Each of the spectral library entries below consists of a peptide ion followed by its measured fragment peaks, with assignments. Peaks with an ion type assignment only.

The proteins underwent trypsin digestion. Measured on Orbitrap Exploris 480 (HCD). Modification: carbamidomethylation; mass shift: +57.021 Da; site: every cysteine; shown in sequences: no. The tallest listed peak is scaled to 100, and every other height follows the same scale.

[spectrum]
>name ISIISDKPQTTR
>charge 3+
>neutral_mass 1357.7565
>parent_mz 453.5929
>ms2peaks
(112.087,10) <imm R-17>
(173.128,77) <a2>
(175.119,60) <y1>
(183.112,10) <b2-18>
(201.123,47) <b2>
(365.714,12) <y6^2>
(466.744,38) <y8^2>
(523.286,35) <y9^2>
(602.326,100) <y5>
(623.345,14) <y11^2>
(730.421,23) <y6>
(845.446,15) <y7>
(932.480,43) <y8>
(1045.564,15) <y9>
Est. probability: 99%

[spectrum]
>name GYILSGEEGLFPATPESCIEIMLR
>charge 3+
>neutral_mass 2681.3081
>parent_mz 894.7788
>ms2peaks
(120.081,26) <imm F>
(136.076,8) <imm Y>
(141.102,9) <internal PA-28>
(169.097,26) <internal PA>
(175.119,13) <y1>
(187.071,4) <internal GE>
(193.097,16) <a2>
(199.108,15) <internal TP>
(201.124,3) <internal LS>
(221.092,25) <b2>
(227.103,17) <internal PE>
(245.129,3) <internal FP>
(252.135,5) <internal PAT-18>
(270.145,25) <internal PAT>
(288.203,5) <y2>
(300.156,4) <internal EGL>
(314.135,7) <internal PES>
(334.176,32) <b3>
(417.214,5) <internal FPAT>
(419.243,12) <y3>
(447.260,5) <b4>
(474.165,4) <internal PESC>
(532.328,14) <y4>
(615.307,7) <y10-18^2>
(624.310,39) <y10^2>
(661.370,23) <y5>
(665.828,7) <y11-18^2>
(674.833,10) <y11^2>
(716.290,3) <internal PESCIE>
(749.873,9) <y13-18^2>
(758.878,10) <y13^2>
(774.454,14) <y6>
(823.406,4) <y14-18^2>
(832.412,4) <y14^2>
(888.409,4) <b9-18>
(906.419,8) <b9>
(934.484,14) <y7>
(1001.493,4) <b10-18>
(1019.503,7) <b10>
(1021.516,45) <y8>
(1148.561,4) <b11-18>
(1150.559,18) <y9>
(1166.573,7) <b11>
(1229.598,3) <y10-18>
(1247.612,100) <y10>
(1348.661,11) <y11>
(1419.696,6) <y12>
(1498.740,10) <y13-18>
(1516.750,21) <y13>
Est. probability: 99%

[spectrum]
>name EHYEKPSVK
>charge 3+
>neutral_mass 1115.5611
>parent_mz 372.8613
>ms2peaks
(110.071,66) <imm H>
(129.102,100) <y1-18>
(130.086,54) <y1-17>
(136.076,17) <imm Y>
(147.113,62) <y1>
(215.637,17) <y4^2>
(246.182,8) <y2>
(249.099,36) <b2-18>
(267.109,13) <b2>
(333.214,11) <y3>
(366.858,9) <parent-18^3>
(412.161,17) <b3-18>
(425.737,5) <y7^2>
(430.169,10) <b3>
(430.266,22) <y4>
(541.207,10) <b4-18>
Est. probability: 99%

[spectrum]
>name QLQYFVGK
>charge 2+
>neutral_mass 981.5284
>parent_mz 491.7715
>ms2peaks
(120.081,28) <imm F>
(129.102,32) <y1-18>
(130.086,14) <y1-17>
(136.076,14) <imm Y>
(147.113,22) <y1>
(186.124,16) <y2-18>
(187.108,6) <y2-17>
(204.134,100) <y2>
(214.155,30) <a2>
(219.149,6) <internal FV-28>
(224.140,20) <b2-18>
(225.124,19) <b2-17>
(242.150,14) <b2>
(247.145,2) <internal FV>
(264.135,4) <internal QY-28>
(283.144,7) <internal YF-28>
(292.129,9) <internal QY>
(303.203,41) <y3>
(311.139,14) <internal YF>
(352.198,15) <b3-18>
(353.181,44) <b3-17>
(370.206,2) <b3>
(405.214,3) <internal LQY>
(410.206,2) <internal YFV>
(439.198,13) <internal QYF>
(450.271,35) <y4>
(482.766,29) <parent-18^2>
(515.261,25) <b4-18>
(516.250,8) <b4-17>
(538.264,2) <internal QYFV>
(613.334,33) <y5>
(662.329,27) <b5-18>
(724.366,26) <y6-17>
(741.391,16) <y6>
(761.397,7) <b6-18>
(818.419,3) <b7-18>
(854.473,5) <y7>
Est. probability: 99%

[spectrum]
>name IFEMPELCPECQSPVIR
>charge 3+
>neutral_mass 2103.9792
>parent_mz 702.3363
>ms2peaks
(120.081,100) <imm F>
(133.043,16) <imm C(cam)>
(175.119,18) <y1>
(233.165,11) <a2>
(261.160,11) <b2>
(340.187,10) <internal PEL>
(390.202,11) <b3>
(484.324,9) <y4>
(543.274,12) <y9^2>
(571.359,12) <y5>
(600.290,11) <b5-18>
(699.415,9) <y6>
(859.445,16) <y7>
(988.488,8) <y8>
(1085.540,30) <y9>
Est. probability: 99%

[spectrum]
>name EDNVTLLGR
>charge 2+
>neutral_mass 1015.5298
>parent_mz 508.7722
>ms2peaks
(143.118,7) <internal LG-28>
(158.092,4) <y1-17>
(171.113,3) <internal LG>
(173.128,3) <internal VT-28>
(175.119,16) <y1>
(183.113,2) <internal VT-18>
(187.144,7) <internal TL-28>
(201.123,4) <internal VT>
(215.114,4) <y2-17>
(215.139,6) <internal TL>
(217.082,5) <a2>
(227.066,15) <b2-18>
(230.077,4) <internal DN>
(232.141,18) <y2>
(245.077,9) <b2>
(328.198,5) <y3-17>
(341.109,24) <b3-18>
(345.225,21) <y3>
(359.120,11) <b3>
(430.193,3) <internal DNVT>
(440.178,3) <b4-18>
(458.308,32) <y4>
(541.225,4) <b5-18>
(541.344,2) <y5-18>
(559.355,100) <y5>
(658.424,16) <y6>
(755.441,3) <y7-17>
(772.467,15) <y7>
(887.492,5) <y8>
Est. probability: 99%